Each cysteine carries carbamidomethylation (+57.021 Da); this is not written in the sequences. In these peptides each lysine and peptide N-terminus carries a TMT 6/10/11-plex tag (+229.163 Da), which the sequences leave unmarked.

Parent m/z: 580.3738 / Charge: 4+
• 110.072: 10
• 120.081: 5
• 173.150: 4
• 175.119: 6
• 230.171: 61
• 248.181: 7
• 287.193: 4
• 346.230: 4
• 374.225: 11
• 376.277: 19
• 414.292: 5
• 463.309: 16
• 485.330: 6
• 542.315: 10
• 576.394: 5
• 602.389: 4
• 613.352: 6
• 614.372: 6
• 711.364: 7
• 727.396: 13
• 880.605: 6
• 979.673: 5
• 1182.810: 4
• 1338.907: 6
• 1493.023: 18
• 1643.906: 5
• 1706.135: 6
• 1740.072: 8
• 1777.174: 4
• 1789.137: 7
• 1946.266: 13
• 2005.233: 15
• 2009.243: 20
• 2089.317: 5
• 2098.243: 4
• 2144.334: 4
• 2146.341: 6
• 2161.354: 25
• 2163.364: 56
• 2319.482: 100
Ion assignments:
* 376.277 = y(1) +K
* 880.605 = y(3) +FK
* 979.673 = y(4) +V
* 1493.023 = y(7) +GVK
* 1706.135 = y(9) +NV
* 1777.174 = y(10) +A
* 287.193 = b(1) +G
* 374.225 = b(2) +S
* 542.315 = b(4) +PA
* 613.352 = b(5) +A
* 727.396 = b(6) +N
* 346.230 = a(2)
* 120.081 = imm. F
* 230.171 = intact tag
Best match: GSPAANVGVKVFKK [very high]
Chemical formula: C96[13C]16H188N22[15N]4O25 | Error: +0.2 ppm | Matched intensity: 33% | Bonds covered: 9 of 13 | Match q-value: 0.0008 | Observed mass: 2317.466 Da

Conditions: The sample was taken from Homo sapiens. Sample details: strain: iPSC line with NKX2-1 GFP and SFTPC tdTomato reporters; material: iPSC-derived alveolar epithelial type 2 cells; genotype: doxycycline-inducible KRAS G12D in AAVS1; extract: whole proteome; tmt mix: doxycycline vs vehicle. The protease used was trypsin. Data acquired on Q Exactive HF-X. Processing: isotope clusters collapsed and converted to charge 1; other peaks left as measured.